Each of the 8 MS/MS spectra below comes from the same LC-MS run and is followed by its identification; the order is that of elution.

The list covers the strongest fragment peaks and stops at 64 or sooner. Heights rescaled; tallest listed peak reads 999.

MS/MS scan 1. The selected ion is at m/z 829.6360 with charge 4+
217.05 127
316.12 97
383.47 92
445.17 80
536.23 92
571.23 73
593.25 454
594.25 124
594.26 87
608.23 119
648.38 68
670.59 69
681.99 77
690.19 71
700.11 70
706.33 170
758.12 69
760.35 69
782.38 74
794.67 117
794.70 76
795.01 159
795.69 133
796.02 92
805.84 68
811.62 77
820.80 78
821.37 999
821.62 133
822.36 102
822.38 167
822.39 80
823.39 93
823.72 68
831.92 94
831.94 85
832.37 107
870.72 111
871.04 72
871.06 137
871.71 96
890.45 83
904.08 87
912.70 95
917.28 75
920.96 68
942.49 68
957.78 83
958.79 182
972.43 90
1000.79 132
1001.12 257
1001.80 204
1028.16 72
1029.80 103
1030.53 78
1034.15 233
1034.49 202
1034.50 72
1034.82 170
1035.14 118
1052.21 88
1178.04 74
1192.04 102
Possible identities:
- SEVEYYAMLSKTSVHHYAGNNIDLGTAC[+57.0215]GK: probable
PTMs: carbamidomethylation on C28 | Monoisotopic mass: 3314.5336 Da | Cleavages seen: 9 of 29
Peak annotations: 217.05 [b2], 316.12 [b3], 445.17 [b4], 536.23 [y5], 593.25 [y6], 594.25 [y6 M+1], 608.23 [b5], 706.33 [y7], 795.01 [b14++ or b21+++], 821.37 [y8], 871.06 [b23+++], 957.78 [y26+++ or y18++], 1001.12 [y27+++], 1030.53 [y10-H2O], 1034.15 [y28+++], 1192.04 [b21++]

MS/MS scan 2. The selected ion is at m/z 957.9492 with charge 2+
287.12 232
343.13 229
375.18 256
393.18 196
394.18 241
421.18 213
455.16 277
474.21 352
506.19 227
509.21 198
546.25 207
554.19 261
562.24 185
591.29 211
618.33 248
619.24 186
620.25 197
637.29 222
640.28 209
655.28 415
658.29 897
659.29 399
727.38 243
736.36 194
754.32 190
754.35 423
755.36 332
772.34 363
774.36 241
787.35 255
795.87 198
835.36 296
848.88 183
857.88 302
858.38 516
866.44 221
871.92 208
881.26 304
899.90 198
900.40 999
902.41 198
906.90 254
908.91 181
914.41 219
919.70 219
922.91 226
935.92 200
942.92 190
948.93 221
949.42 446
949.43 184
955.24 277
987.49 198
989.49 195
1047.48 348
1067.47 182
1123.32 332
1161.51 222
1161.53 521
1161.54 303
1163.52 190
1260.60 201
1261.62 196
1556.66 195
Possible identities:
- SLGYAYVNFQNPADAER: secure
PTMs: none | Monoisotopic mass: 1913.8908 Da | Cleavages seen: 10 of 16
Peak annotations: 287.12 [y2-NH3], 375.18 [y3], 393.18 [a4], 421.18 [b4], 474.21 [b5-H2O], 637.29 [b6-H2O], 640.28 [y6-H2O], 655.28 [b6], 658.29 [y6], 659.29 [y6 M+1], 736.36 [b7-H2O], 754.35 [b7], 772.34 [y7], 858.38 [y15++], 900.40 [y8], 914.41 [y16++], 949.42 [prec-H2O++], 987.49 [a9], 1047.48 [y9], 1161.53 [y10], 1260.60 [y11], 1261.62 [y11 M+1]

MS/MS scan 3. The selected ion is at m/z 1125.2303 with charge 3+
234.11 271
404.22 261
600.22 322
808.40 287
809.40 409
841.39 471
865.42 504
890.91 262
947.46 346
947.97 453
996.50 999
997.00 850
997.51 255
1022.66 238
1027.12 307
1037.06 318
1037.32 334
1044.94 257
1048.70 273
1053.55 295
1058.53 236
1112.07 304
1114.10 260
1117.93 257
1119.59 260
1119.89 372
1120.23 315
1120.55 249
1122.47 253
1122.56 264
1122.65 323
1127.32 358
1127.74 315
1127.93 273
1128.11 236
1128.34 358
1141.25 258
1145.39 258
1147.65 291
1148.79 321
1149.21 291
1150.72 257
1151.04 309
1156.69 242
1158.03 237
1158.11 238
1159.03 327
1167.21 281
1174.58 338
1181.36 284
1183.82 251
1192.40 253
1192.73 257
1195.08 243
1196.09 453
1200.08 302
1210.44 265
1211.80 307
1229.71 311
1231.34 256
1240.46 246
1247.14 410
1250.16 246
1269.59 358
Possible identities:
- DFIKNM[+15.9949]ITGTSQADAAVLVIDSTTGGFEAGISK: probable
PTMs: oxidation on M6 | Monoisotopic mass: 3372.6759 Da | Cleavages seen: 9 of 32
Peak annotations: 234.11 [y2], 404.22 [y4], 808.40 [y8], 841.39 [b16++], 865.42 [y9], 890.91 [b17++], 947.46 [b18++], 996.50 [b19++], 1053.55 [b20++], 1269.59 [y13]

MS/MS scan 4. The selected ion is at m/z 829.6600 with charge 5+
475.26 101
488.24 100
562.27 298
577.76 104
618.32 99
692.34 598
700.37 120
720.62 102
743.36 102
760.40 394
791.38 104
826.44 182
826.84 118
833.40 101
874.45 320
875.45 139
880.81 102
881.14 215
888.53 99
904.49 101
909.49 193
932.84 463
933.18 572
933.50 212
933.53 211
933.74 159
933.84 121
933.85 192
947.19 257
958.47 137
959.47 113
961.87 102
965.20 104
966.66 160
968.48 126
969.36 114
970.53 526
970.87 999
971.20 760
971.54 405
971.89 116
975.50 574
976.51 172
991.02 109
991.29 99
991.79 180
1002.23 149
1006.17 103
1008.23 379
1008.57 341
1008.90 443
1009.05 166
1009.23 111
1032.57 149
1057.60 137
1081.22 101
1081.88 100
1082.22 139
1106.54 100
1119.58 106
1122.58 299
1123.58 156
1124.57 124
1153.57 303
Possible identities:
- LATGTEKNELLYQRLVREGLLAGNVGLIFTNGDLNTIK: probable
PTMs: none | Monoisotopic mass: 4143.2692 Da | Cleavages seen: 8 of 37
Peak annotations: 475.26 [y4], 743.36 [y7-NH3], 760.40 [y7], 874.45 [y8], 875.45 [y8 M+1], 933.18 [b26+++], 958.47 [y9-NH3], 970.87 [b27+++], 975.50 [y9], 976.51 [y9 M+1], 1008.57 [b28+++], 1057.60 [b10], 1122.58 [y10], 1123.58 [y10 M+1], 1153.57 [b11-NH3]

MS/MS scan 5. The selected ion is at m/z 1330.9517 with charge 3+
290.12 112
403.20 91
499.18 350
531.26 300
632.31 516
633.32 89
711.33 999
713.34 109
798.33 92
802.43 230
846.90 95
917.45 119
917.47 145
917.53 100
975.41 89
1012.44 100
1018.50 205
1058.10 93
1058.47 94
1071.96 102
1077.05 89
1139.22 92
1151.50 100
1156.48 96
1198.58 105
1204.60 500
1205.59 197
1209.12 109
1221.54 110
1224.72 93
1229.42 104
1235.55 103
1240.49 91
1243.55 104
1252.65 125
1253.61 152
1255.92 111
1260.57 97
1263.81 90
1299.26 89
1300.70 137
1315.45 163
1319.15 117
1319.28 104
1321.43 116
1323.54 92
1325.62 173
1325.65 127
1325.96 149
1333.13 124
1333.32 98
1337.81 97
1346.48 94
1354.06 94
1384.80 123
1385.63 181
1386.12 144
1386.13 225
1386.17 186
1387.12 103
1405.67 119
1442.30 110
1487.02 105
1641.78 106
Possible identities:
- MTPQPGVPAEEC[+57.0215]GAAVAAESSTGTWTTVWTDGLTQLDR: probable
PTMs: carbamidomethylation on C12 | Monoisotopic mass: 3989.8411 Da | Cleavages seen: 13 of 37
Peak annotations: 290.12 [y2], 403.20 [y3], 531.26 [y4], 632.31 [y5], 633.32 [y5 M+1], 711.33 [b7], 802.43 [y7], 917.47 [y8], 1018.50 [y9], 1071.96 [b22++], 1198.58 [y22++], 1204.60 [y10], 1205.59 [y10 M+1], 1243.55 [b25++], 1319.15 [y25++], 1487.02 [b29++]

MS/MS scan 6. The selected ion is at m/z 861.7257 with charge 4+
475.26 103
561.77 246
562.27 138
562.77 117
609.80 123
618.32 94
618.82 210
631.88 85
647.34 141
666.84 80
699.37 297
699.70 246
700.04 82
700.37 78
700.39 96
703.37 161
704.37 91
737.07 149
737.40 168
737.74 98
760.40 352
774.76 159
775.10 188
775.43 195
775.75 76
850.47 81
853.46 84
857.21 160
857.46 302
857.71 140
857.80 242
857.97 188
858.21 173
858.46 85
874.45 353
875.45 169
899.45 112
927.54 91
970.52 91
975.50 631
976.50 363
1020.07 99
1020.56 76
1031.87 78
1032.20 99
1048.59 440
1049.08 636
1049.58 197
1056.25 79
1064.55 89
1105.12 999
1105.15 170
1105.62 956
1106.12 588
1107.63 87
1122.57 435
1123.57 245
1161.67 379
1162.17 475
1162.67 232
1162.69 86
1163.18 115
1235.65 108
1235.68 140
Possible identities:
- NELLYQRLVREGLLAGNVGLIFTNGDLNTIK: probable
PTMs: none | Monoisotopic mass: 3442.8936 Da | Cleavages seen: 10 of 30
Peak annotations: 475.26 [y4], 703.37 [y6], 704.37 [y6 M+1], 760.40 [y7], 874.45 [y8], 875.45 [y8 M+1], 899.45 [b7-H2O], 970.52 [b17++], 975.50 [y9], 976.50 [y9 M+1], 1020.07 [b18++], 1049.08 [b19++], 1105.12 [b20++], 1122.57 [y10], 1123.57 [y10 M+1], 1162.17 [b21++], 1235.68 [y11]

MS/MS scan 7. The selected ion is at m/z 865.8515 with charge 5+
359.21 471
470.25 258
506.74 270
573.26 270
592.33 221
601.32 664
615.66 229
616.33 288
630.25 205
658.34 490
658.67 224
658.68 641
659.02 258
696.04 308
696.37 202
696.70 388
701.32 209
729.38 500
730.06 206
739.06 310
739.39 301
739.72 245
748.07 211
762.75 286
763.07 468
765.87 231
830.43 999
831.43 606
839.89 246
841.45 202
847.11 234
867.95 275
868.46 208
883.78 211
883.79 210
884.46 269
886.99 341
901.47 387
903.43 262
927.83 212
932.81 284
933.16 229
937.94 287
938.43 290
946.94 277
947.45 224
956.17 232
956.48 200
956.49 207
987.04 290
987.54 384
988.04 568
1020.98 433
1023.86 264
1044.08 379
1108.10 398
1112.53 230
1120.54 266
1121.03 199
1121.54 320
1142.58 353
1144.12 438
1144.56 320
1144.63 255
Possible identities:
- AM[+15.9949]KQVAGKLKLELAQFAELEAFSQFASDLDQATQNQLAR: probable
PTMs: oxidation on M2 | Monoisotopic mass: 4324.2162 Da | Cleavages seen: 13 of 38
Peak annotations: 359.21 [y3], 470.25 [y4-NH3], 601.32 [y5], 729.38 [y6], 739.06 [b20+++], 763.07 [b21+++], 765.87 [y14++], 830.43 [y7 or b8], 884.46 [y8-NH3], 886.99 [b16++], 901.47 [y8], 903.43 [y16++], 946.94 [y17++], 987.54 [b18++], 1044.08 [b19++], 1108.10 [b20++], 1120.54 [y20++], 1142.58 [b31+++], 1144.12 [b21++], 1144.56 [y10]

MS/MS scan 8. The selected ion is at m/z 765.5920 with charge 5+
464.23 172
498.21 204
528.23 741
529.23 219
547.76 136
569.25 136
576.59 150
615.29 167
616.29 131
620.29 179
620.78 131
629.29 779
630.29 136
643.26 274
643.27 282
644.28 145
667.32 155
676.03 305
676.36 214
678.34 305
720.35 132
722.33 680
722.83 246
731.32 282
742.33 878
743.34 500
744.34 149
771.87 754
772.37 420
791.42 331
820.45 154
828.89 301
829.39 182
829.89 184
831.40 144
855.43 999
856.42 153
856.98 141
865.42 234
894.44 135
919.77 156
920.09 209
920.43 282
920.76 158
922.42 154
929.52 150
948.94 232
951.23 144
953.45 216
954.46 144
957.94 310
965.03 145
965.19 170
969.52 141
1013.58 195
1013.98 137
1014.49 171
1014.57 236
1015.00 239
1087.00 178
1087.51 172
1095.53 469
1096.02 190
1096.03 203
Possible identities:
- HC[+57.0215]GGLRVLNSYWVNADAIYKYFEVILVDPM[+15.9949]HK: probable
PTMs: carbamidomethylation on C2 and oxidation on M30 | Monoisotopic mass: 3822.9014 Da | Cleavages seen: 12 of 31
Peak annotations: 528.23 [y4], 529.23 [y4 M+1], 547.76 [b10++], 629.29 [b11++], 643.27 [y5], 644.28 [y5 M+1], 722.33 [b12++], 742.33 [y6], 743.34 [y6 M+1], 771.87 [b13++], 828.89 [b14++], 855.43 [y7], 856.42 [y7 M+1], 865.42 [a8], 957.94 [b17++], 1013.98 [b18++], 1095.53 [b19++]

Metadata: In terms of species, the sample is from Euglena gracilis. Euglena gracilis cells were grown aerobically in nitrogen-free medium and then shifted to sealed, dark, non-shaken anaerobic incubation for 2 days, to study metabolic adaptation to anoxia. Global proteome, phosphoproteome and ubiquitome were profiled with three biological replicates per condition; these runs are the ubiquitinome (K-GG enriched) set. Conditions of this sample: strain: NIES-48; material: cells; treatment: anaerobic (sealed, dark, no shaking, 2 days); medium: nitrogen-free modified Cramer-Myers medium pH 3.5; extract: K-epsilon-GG ubiquitin remnant peptide enrichment; method: timsTOF HT, 60 min gradient, DDA. Proteolysis: trypsin. Fragment m/z values are accurate only to about 0.5.